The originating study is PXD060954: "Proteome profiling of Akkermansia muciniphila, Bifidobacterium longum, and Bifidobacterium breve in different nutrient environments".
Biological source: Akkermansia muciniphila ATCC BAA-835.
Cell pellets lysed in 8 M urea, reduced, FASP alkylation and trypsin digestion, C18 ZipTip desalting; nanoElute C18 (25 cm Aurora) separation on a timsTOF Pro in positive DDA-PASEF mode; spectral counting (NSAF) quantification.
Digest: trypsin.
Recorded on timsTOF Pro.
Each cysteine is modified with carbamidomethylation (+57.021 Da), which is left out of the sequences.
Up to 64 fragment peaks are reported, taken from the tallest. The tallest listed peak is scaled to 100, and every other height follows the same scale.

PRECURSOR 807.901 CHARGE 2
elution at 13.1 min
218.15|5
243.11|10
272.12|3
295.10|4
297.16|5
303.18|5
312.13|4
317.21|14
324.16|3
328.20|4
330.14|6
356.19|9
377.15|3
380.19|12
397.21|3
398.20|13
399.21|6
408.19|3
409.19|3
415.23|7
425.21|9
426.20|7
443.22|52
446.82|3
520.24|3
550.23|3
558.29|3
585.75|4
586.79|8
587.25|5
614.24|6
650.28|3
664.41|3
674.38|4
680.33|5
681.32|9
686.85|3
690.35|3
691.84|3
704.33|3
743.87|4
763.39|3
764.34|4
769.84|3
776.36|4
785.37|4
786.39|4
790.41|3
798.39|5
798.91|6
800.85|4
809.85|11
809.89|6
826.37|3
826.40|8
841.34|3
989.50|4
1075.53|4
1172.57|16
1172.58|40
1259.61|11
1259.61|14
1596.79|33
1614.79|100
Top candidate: GANLSPSAQN[Deamidated]DLEVAK
ID confidence: confident
Mods: deamidation on N10; Chemical formula: C67H111N19O27; Cleavages seen: 9 of 15; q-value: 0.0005; Organism: Akkermansia muciniphila; Order taken from the database: G1-A2, S7-Q9, D11-E13, A15-K16
Peaks accounted for: prec+ = 1614.79, b_5+ = 443.22, y_11+ = 1172.58, y_3+ = 317.21, y_12+ = 1259.61, b_3+ = 243.11, b_5-H2O+ = 425.21, b_4+ = 356.19, b_8-NH3+ = 681.32, y_11++ = 586.79, b_9+ = 826.40, a_5+ = 415.23, b_5-NH3+ = 426.20, prec-H2O++ = 798.91, b_8-H2O+ = 680.33, y_2+ = 218.15, y_6+ = 674.38, y_10+ = 1075.53, a_4+ = 328.20, y_14++ = 743.87, internal-SPS = 272.12, y_13++ = 686.85